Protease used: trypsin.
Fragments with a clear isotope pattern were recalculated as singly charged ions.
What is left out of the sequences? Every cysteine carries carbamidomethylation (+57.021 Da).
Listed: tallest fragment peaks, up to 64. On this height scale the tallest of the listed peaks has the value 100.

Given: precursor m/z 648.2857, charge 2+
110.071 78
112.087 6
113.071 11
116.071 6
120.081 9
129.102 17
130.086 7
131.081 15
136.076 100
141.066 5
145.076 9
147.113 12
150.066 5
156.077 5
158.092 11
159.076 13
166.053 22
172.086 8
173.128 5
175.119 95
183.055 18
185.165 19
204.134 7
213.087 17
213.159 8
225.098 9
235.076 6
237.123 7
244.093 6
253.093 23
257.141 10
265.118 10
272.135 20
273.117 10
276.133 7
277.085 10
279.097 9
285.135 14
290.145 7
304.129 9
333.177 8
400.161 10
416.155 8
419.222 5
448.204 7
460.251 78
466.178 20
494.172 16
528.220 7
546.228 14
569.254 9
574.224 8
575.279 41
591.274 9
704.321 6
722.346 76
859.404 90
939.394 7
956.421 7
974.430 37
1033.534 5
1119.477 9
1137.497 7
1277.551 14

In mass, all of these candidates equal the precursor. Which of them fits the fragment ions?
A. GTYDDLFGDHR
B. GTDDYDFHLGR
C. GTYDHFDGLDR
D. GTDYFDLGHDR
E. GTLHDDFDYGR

The answer is GTYDHFDGLDR, option C.

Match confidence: confident, 99%
Fragment annotation: imm(H) at 110.071, imm(R-NH3) at 112.087, imm(F) at 120.081, a2 at 131.081, imm(Y) at 136.076, b2-H2O at 141.066, y1-NH3 at 158.092, b2 at 159.076, y1 at 175.119, internal DH-CO at 225.098, internal TY-CO at 237.123, internal DH at 253.093, internal HF-CO at 257.141, internal TY at 265.118, y2-H2O at 272.135, y2-NH3 at 273.117, internal YD at 279.097, internal HF at 285.135, y2 at 290.145, b3-H2O at 304.129, internal DHF at 400.161, internal YDH at 416.155, y4 at 460.251, a5 at 546.228, y9 2+ at 569.254, b5 at 574.224, y5 at 575.279, y6 at 722.346, y7 at 859.404, y8-H2O at 956.421, y8 at 974.430, y9-H2O at 1119.477, y9 at 1137.497